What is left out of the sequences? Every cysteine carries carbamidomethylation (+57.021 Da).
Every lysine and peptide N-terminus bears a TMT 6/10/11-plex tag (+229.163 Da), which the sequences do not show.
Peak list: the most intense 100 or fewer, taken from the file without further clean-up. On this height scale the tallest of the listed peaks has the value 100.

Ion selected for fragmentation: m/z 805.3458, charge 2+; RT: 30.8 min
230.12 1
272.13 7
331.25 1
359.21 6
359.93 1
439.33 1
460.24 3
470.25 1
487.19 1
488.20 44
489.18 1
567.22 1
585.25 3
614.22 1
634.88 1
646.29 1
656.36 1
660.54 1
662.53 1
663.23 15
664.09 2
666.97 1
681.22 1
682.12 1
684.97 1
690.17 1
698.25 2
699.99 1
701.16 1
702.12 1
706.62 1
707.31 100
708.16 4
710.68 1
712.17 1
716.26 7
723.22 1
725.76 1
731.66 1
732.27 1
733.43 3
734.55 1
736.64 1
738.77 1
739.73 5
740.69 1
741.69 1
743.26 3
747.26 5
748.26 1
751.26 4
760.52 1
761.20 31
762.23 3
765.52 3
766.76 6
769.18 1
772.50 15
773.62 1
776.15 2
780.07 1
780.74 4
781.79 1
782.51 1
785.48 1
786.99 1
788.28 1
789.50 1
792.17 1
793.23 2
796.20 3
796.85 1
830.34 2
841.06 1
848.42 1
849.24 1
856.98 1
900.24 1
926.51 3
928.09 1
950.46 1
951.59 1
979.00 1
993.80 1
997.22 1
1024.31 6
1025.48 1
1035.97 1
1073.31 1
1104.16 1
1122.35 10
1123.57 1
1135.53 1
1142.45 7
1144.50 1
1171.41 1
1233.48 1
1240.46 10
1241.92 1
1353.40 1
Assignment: EEPPS[Phospho]PPQS[Phospho]PR [0.99]
Formula: C60[13C]4H103N16[15N]O27P2
Theoretical neutral mass: 1608.6789 Da
Precursor mass error: -1.2 ppm
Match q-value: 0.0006
Source protein: Heat shock factor protein 1 (HSF1, Q00613)
Location: 299-309
Protein's organism: Homo sapiens
Precursor neutral mass: 1608.677 Da
Order not shown by the fragments: P4-S5, P6-S9, P10-R11
Annotated peaks: 272.13 -> y2, 359.21 -> b1, 460.24 -> a2, 488.20 -> b2, 489.18 -> b2+i, 585.25 -> b3, 663.23 -> y6-H3PO4, 664.09 -> y6-H3PO4+i, 743.26 -> y6-H2O, 751.26 -> b5-H3PO4, 761.20 -> y6, 762.23 -> y6+i, 796.20 -> parent-H2O²⁺, 830.34 -> y7-H3PO4, 848.42 -> b6-H3PO4, 1024.31 -> y9-H3PO4, 1122.35 -> y9, 1240.46 -> b9-H3PO4

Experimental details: Sample source (organism): Homo sapiens. Sample details: strain: HEK293T; material: cells; extract: phosphopeptide enrichment (Fe-NTA); fraction: 1. Proteolysis was carried out with trypsin. Run on Orbitrap Fusion Lumos, fragmented with CID. The fragment scans are low resolution (about ±0.5 m/z).